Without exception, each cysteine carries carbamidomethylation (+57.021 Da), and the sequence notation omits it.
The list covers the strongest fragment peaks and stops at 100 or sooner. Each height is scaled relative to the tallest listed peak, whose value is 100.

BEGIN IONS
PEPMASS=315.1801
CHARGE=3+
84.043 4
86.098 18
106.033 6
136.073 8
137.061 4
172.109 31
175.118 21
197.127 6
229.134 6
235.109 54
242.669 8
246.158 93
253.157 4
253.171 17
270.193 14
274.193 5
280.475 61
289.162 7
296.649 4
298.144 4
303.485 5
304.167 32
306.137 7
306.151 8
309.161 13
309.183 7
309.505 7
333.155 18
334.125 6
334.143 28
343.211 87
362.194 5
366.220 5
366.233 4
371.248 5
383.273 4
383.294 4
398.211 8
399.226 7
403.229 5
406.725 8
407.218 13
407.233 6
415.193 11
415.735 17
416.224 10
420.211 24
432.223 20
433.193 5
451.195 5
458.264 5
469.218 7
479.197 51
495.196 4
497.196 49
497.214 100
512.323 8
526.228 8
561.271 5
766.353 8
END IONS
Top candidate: IRIEQER
Certainty: probable
Also possible: LRLEQER - outside chance
The sequence fits with Ile and with Leu.
Chemical formula: C39H70N14O13
Calculated mass: 942.5247 Da
Precursor mass error: -6.6 ppm
Explained intensity: 20%
Bonds covered: 6 of 6
Precursor neutral mass: 942.518 Da
Stretches of unproven order: none
What each peak is for the first candidate: 304.167: y2; 175.118: y1; 432.223: y3; 86.098: imm L/I; 415.735: y6^2; 253.171: b2-NH3; 270.193: b2; 407.218: y6-NH3^2; 415.193: y3-NH3; 512.323: b4; 406.725: y6-H2O^2; 309.505: prec-NH3^3; 309.183: prec-H2O^3; 561.271: y4; 383.273: b3

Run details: The sample comes from Homo sapiens. Experimental condition: material: induced pluripotent stem cells; strain: 32R1-P32. The peptides result from digestion with trypsin. These spectra were measured on TripleTOF 5600.